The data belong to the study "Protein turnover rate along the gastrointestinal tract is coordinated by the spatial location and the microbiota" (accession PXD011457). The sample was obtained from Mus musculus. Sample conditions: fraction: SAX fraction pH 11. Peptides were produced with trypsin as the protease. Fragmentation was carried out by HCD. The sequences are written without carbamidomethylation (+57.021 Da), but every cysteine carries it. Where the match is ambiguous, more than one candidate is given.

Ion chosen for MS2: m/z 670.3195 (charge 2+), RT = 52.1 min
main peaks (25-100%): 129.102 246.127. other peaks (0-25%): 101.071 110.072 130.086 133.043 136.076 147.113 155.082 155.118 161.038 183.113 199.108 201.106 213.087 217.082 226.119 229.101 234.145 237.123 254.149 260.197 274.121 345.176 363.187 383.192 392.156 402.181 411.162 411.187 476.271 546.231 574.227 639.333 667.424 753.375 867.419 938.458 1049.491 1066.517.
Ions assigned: y1 +K 147.113; y2 +S 234.145; y3 +E 363.187; y4 +L 476.271; y5 +Y 639.333; y6 +N 753.375; y7 +N 867.419; y8 +A 938.458; y9 +Q 1066.517; b2 +CL 274.121; b3 +Q 402.181; y1-H2O 129.102; y1-NH3 130.086; y3-H2O 345.176; y9-NH3 1049.491; a1 133.043; a2 246.127; internal ES 217.082; internal NNY 392.156; imm. Q 101.071; imm. Y 136.076
Best match: CLQANNYLESK - 0.99
PTMs: only the fixed ones
Bond coverage: 9 of 10
Protein: Cx9C motif-containing protein 4 (Cmc4, Q61908)
Protein's organism: Mus musculus
Neutral mass: 1338.624 Da